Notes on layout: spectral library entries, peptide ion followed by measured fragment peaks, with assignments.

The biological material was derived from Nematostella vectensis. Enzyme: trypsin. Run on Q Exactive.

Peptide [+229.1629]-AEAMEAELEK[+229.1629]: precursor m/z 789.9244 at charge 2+
101.071	2	?
102.055	4	imm(E)
110.071	13	?
112.050	4	?
120.080	10	?
136.061	2	?
136.075	11	?
140.047	6	?
158.136	6	?
171.076	3	?
175.118	12	?
176.159	15	?
187.107	3	?
188.159	9	?
230.169	100	cleaved tag
233.091	13	?
248.180	10	?
251.101	3	?
261.086	12	?
266.077	3	?
273.211	11	a1
288.201	7	?
301.206	21	b1
376.274	40	y1
402.253	10	a2
430.247	30	b2
463.306	3	?
473.290	6	a3
501.285	24	b3
505.315	16	y2
523.341	5	?
604.327	4	a4
618.398	16	y3
632.324	18	b4
686.386	4	?
689.469	3	?
733.371	5	a5
747.441	8	y4
757.902	3	?
761.365	33	b5
780.915	12	prec-H2O++
818.478	17	y5
832.402	15	b6
929.503	3	y6-H2O
933.447	5	a7
947.521	10	y6
961.445	29	b7
1006.763	2	?
1074.527	14	b8
1078.561	12	y7
1149.601	13	y8
1197.490	3	?
1203.568	15	b9
1221.581	4	?
1278.635	10	y9
1291.463	3	?
1323.664	3	?
1349.673	13	?
1402.688	3	?
1403.688	12	?
1420.712	32	?
1421.548	3	?
1480.800	14	?
1498.812	9	?
Reliability: 0.99

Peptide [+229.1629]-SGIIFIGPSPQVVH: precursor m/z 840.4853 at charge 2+
101.071	3	imm(Q)
110.071	50	imm(H)
115.086	11	?
120.081	22	imm(F)
133.043	6	?
136.075	7	?
140.047	6	?
155.081	4	internal GP
156.076	100	y1
159.091	8	?
175.118	4	?
176.159	8	?
185.091	4	internal PS
188.159	6	?
198.123	4	internal PQ-CO
224.102	3	internal GPS-H2O
226.118	31	internal PQ
230.076	3	?
230.169	42	cleaved tag
237.134	5	y2-H2O
242.112	6	internal GPS
248.180	22	?
255.144	26	y2
289.206	4	a1
297.191	4	?
317.201	7	b1
325.186	17	internal PQV
331.123	4	?
354.212	5	y3
356.191	3	?
374.221	6	b2
376.274	11	?
387.221	4	?
410.202	3	internal PSPQ
424.254	4	internal PQVV
433.296	12	?
445.259	13	?
459.312	8	a3
467.224	4	?
487.305	21	b3
520.328	23	?
558.343	14	?
579.321	5	y5
600.390	29	b4
672.386	12	?
706.405	21	?
719.463	5	a5
747.457	40	b5
773.431	4	?
805.474	6	?
832.544	4	a6
860.540	29	b6
917.562	20	b7
968.536	3	?
985.479	5	?
1002.502	26	?
1073.647	3	a9
1074.656	5	?
1101.530	3	?
1101.643	7	b9
1102.653	16	?
1248.638	4	?
1327.763	6	?
1426.829	4	?
Reliability: 0.99